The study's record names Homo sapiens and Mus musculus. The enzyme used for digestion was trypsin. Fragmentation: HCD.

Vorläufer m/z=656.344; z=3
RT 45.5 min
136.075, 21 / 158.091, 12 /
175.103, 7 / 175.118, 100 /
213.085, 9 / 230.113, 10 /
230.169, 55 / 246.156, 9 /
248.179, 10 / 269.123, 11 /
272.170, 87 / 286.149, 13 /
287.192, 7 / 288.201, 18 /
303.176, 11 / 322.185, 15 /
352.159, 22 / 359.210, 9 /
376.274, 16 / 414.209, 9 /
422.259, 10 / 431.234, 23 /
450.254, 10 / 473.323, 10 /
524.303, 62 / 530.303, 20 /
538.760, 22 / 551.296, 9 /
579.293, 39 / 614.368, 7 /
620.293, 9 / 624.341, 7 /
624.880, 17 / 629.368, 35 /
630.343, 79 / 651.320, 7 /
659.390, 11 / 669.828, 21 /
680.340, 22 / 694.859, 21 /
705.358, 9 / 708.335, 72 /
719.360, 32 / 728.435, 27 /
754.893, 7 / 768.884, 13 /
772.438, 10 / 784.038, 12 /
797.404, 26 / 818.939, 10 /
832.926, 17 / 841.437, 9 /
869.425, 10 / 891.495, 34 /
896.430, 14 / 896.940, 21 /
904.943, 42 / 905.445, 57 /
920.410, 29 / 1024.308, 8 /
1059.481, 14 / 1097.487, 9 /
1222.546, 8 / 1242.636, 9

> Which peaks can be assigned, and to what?
175.118: y(1)
303.176: y(2)
431.234: y(4)
530.303: y(5)
629.368: y(6)
728.435: y(7)
891.495: y(8)
524.303: y(9)++
630.343: y(11)++
694.859: y(12)++
287.192: b(1)
450.254: b(2)
579.293: b(3)
708.335: b(4)
920.410: b(6)
538.760: b(7)++
620.293: b(8)++
669.828: b(9)++
719.360: b(10)++
768.884: b(11)++
797.404: b(12)++
832.926: b(13)++
158.091: y(1)-NH3
286.149: y(2)-NH3
414.209: y(4)-NH3
1059.481: b(7)-NH3
1222.546: b(8)-NH3
422.259: a(2)
551.296: a(3)
680.340: a(4)
213.085: internal PD
136.075: immonium Y
230.169: cleaved tag

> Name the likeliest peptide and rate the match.
(+229.16)-GYEEPDRYVVVGAQR [0.99]